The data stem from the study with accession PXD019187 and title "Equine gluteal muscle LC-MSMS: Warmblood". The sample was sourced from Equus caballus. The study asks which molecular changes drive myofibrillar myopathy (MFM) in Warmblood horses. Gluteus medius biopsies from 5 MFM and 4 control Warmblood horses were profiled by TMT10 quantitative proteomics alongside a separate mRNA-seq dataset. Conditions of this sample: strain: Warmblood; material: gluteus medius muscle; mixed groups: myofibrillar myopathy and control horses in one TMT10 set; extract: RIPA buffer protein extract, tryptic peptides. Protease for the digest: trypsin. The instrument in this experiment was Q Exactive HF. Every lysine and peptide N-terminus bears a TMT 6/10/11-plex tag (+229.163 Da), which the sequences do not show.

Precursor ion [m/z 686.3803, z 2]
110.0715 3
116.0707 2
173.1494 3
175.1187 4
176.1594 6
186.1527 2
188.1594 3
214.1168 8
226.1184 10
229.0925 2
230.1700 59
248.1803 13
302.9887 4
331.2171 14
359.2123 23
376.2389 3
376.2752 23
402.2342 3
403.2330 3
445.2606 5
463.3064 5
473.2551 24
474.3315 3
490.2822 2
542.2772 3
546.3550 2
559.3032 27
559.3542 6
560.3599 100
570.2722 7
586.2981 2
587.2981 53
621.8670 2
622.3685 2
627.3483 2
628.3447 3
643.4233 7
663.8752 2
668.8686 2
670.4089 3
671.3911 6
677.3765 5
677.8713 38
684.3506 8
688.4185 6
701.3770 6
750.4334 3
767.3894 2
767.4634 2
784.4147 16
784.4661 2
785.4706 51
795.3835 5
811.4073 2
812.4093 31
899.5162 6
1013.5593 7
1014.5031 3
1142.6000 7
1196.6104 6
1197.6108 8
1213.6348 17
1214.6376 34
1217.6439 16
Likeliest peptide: ENNPQPSK (confidence 99%)
Formula: C53[13C]8H100N14[15N]2O19; Monoisotopic mass: 1370.7560 Da; Cleavages seen: 7 of 7; From protein: Prenylcysteine oxidase 1 (PCYOX1, F6TMF6); Location: 389-396; Protein's organism: Equus caballus
Fragment assignments: 560.3599 y3, 230.1700 intact tag, 587.2981 b3, 785.4706 y5, 677.8713 precursor-NH3++, 812.4093 b5, 559.3032 a3, 473.2551 b2, 376.2752 y1, 359.2123 b1, 784.4147 a5, 331.2171 a1, 226.1184 internal-PQ, 684.3506 b4, 1013.5593 y7, 570.2722 b3-NH3, 671.3911 y4-NH3, 899.5162 y6, 688.4185 y4, 677.3765 precursor-H2O++, 795.3835 b5-NH3, 463.3064 y2, 445.2606 a2, 670.4089 y4-H2O, 229.0925 internal-NN, 767.4634 y5-H2O